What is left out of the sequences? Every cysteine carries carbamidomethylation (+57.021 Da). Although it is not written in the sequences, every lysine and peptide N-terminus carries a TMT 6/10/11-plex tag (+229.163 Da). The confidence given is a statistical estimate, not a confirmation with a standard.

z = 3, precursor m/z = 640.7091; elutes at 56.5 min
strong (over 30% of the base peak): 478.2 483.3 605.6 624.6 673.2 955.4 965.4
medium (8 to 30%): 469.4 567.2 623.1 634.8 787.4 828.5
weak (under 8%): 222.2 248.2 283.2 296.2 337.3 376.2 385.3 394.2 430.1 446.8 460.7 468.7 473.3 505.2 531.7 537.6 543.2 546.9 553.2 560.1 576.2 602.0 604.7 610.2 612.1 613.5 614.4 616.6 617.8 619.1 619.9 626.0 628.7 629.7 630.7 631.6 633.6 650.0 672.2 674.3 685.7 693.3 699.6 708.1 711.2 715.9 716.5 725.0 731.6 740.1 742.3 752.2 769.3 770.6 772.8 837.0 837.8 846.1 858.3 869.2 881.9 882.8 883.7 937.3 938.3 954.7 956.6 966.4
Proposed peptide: SLIVWHPANPAEK
Assignment confidence: very high
Modifications: only the fixed ones
Share of listed intensity explained: 67%
Bonds covered: 9 of 12
Species: Mus musculus
Precursor neutral mass: 1919.105 Da
Specificity: one end was not made by the enzyme
Peak assignments:
  376.2 y1
  469.4 y7-H2O++
  478.2 y7++
  483.3 b6++
  505.2 y2
  543.2 b3
  546.9 y8++
  567.2 b8++
  576.2 y3
  624.6 b9++
  634.8 precursor-H2O+++
  673.2 y4
  674.3 y4 isotope
  787.4 y5
  828.5 b5
  858.3 y6
  955.4 y7
  956.6 y7 isotope
  965.4 b6
  966.4 b6 isotope

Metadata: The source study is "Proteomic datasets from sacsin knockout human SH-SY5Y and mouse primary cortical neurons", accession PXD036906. The sample was taken from Mus musculus. The proteins were cleaved with trypsin. Which fragmentation method? CID. Fragment masses are of low resolution, good to about 0.5 m/z.